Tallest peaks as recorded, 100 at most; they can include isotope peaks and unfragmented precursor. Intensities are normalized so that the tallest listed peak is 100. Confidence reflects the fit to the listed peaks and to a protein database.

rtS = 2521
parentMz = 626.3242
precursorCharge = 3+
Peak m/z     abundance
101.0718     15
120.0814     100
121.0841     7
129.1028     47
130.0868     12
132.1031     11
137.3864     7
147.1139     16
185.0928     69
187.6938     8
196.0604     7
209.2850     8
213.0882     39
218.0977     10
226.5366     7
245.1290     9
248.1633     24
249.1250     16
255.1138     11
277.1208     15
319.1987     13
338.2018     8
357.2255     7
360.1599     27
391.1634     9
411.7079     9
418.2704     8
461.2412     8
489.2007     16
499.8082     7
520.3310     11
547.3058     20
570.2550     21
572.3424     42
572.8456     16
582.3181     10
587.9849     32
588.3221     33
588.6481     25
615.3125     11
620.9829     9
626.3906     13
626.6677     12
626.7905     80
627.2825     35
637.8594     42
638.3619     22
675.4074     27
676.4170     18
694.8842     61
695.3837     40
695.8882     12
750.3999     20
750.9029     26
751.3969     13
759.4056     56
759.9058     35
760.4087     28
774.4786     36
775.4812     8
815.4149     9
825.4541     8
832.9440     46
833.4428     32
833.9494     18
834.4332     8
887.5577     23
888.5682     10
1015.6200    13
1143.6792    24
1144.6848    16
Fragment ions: 147.11 [y1 +K], 248.16 [y2 +T], 319.20 [y3 +A], 418.27 [y4 +V], 547.31 [y5 +E], 675.41 [y6 +K], 338.20 [y6(2+)], 774.48 [y7 +V], 887.56 [y8 +L], 1015.62 [y9 +Q], 1143.68 [y11 +GA], 572.34 [y11(2+)], 637.86 [y12(2+) +M], 694.88 [y13(2+) +N], 759.41 [y14(2+) +E], 832.94 [y15(2+) +F], 587.98 [y16(3+) +P], 213.09 [b2 +DP], 360.16 [b3 +F], 489.20 [b4 +E], 815.41 [b15(2+)], 129.10 [y1-H2O], 130.09 [y1-NH3], 499.81 [y9-NH3(2+)], 750.40 [y14-H2O(2+)], 750.90 [y14-NH3(2+)], 185.09 [a2], 245.13 [int(PF)], 249.13 [int(FE-CO)], 277.12 [int(FE)], 391.16 [int(FEN)], 101.07 [immonium Q], 120.08 [immonium F], 121.08 [immonium F 13C], 572.85 [y11(2+) 13C], 588.32 [y16(3+) 13C], 638.36 [y12(2+) 13C], 676.42 [y6 13C], 695.38 [y13(2+) 13C], 695.89 [y13(2+) 13C2], 759.91 [y14(2+) 13C], 760.41 [y14(2+) 13C2], 775.48 [y7 13C], 833.44 [y15(2+) 13C], 833.95 [y15(2+) 13C2], 888.57 [y8 13C], 1144.68 [y11 13C]
Rank 1: DPFENMGAQLVKEVATK [0.99]
Formula: C82H133N21O27S; Calculated monoisotopic mass: 1875.9400 Da; Error: +5.7 ppm; Intensity explained: 78%; Cleavages seen: 15 of 16; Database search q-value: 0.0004; Protein match: Chaperonin GroEL (groEL, A0A1M6E6S5); Protein positions: 64-80; Neutral mass: 1875.951 Da

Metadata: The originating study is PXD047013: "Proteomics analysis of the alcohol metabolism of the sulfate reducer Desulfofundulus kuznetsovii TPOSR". The sample comes from Desulfofundulus sp. TPOSR. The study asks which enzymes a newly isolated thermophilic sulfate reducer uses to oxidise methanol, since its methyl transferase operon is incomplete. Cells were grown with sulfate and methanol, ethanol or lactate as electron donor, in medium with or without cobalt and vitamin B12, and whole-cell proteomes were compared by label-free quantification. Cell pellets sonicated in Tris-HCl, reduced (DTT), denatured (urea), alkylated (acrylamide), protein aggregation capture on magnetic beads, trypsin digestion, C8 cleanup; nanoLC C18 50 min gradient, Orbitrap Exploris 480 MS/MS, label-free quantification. Recorded for this sample: strain: TPOSR (DSM 110707); genome: GCF_011393055.1; material: cells; treatment: methanol (20 mM) as electron donor; time: mid-exponential phase. Cleavage enzyme: trypsin. Instrument and fragmentation method: Orbitrap Exploris 480, HCD.